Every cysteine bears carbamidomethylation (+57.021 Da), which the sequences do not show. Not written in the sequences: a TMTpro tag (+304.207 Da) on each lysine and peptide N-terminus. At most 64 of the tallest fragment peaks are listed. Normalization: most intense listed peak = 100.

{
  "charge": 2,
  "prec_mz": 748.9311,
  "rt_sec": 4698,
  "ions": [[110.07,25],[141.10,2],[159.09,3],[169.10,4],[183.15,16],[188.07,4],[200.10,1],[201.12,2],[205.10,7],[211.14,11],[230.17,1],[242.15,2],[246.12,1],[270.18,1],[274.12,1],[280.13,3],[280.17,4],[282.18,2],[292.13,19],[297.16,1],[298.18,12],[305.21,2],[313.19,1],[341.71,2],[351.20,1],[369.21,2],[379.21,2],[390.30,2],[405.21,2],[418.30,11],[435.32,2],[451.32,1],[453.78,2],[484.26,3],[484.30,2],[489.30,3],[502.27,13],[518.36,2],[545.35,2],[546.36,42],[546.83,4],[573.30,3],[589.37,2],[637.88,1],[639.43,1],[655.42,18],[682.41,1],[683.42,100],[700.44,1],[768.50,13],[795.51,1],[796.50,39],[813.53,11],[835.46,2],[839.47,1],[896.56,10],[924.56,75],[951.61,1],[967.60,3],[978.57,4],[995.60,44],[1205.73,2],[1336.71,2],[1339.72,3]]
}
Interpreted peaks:
* 205.10 = y1 +W
* 292.13 = y2 +S
* 405.21 = y3 +L
* 502.27 = y4 +P
* 573.30 = y5 +A
* 418.30 = b1 +L
* 546.36 = b2 +Q
* 683.42 = b3 +H
* 796.50 = b4 +I
* 924.56 = b5 +Q
* 995.60 = b6 +A
* 546.83 = b7++ +P
* 1205.73 = b8 +L
* 274.12 = y2-H2O
* 484.26 = y4-H2O
* 453.78 = b5-H2O++
* 978.57 = b6-NH3
* 489.30 = b6-H2O++
* 637.88 = b9-H2O++
* 390.30 = a1
* 518.36 = a2
* 655.42 = a3
* 768.50 = a4
* 896.56 = a5
* 967.60 = a6
* 141.10 = AP-CO internal
* 169.10 = AP internal
* 183.15 = PL-CO internal
* 200.10 = QA internal
* 201.12 = LS internal
* 211.14 = PL internal
* 242.15 = IQ internal
* 280.17 = PLS-H2O internal
* 282.18 = APL internal
* 297.16 = QAP internal
* 298.18 = PLS internal
* 313.19 = IQA internal
* 369.21 = APLS internal
* 379.21 = QHI internal
* 110.07 = H immonium
* 159.09 = W immonium
* 305.21 = tag ion
Sequence: LQHIQAPLSW [0.99]
Formula: C64[13C]7H110N16[15N]2O17 | Calculated mass: 1495.8472 Da | Precursor mass error: +0.3 ppm | Explained intensity: 92% | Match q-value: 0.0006 | Protein match: Methyltransferase like 7A, isoform CRA_a (Mettl7a, A6KCI6) | Protein positions: 171-180 | Precursor neutral mass: 1495.848 Da

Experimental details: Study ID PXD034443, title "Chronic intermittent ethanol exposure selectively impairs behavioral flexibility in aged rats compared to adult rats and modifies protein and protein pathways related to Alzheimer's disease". Species: Rattus norvegicus. Experimental condition: material: hippocampus; time: aged (70 weeks old at start); tmt mix: ethanol gavage and water gavage rats; fraction: 12. Digest: trypsin. Instrument | Q Exactive HF.